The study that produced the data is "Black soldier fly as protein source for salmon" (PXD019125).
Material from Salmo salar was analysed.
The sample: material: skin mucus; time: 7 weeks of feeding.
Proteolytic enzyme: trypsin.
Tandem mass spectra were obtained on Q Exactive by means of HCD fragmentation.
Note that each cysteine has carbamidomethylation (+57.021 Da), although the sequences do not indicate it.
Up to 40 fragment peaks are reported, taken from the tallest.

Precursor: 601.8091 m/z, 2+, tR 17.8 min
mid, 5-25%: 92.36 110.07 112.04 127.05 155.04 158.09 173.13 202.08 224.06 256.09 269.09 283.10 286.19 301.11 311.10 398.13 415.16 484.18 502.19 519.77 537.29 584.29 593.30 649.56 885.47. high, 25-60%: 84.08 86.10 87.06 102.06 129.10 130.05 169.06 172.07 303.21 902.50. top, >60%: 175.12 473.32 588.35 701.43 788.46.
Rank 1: [Acetyl]-SGNNSIDAVKR, 99%
Elemental formula: C48H83N17O19 | Precursor mass error: -1.2 ppm | Matched intensity: 78% | Bond coverage: 8 of 10 | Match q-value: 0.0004 | Stretches of unproven order: G2-N3, A8-V9
Annotation: 84.08 imm. K-NH3; 86.10 imm. L/I; 87.06 imm. N; 102.06 a1; 130.05 b1; 158.09 y1-NH3; 169.06 b2-H2O; 172.07 int. GN; 175.12 y1; 202.08 int. NS; 283.10 b3-H2O; 286.19 y2-NH3; 301.11 b3; 303.21 y2; 398.13 b4-NH3; 415.16 b4; 473.32 y4; 484.18 b5-H2O; 502.19 b5; 537.29 y10^2+; 588.35 y5; 593.30 precursor-NH3^2+; 701.43 y6; 788.46 y7; 885.47 y8-NH3; 902.50 y8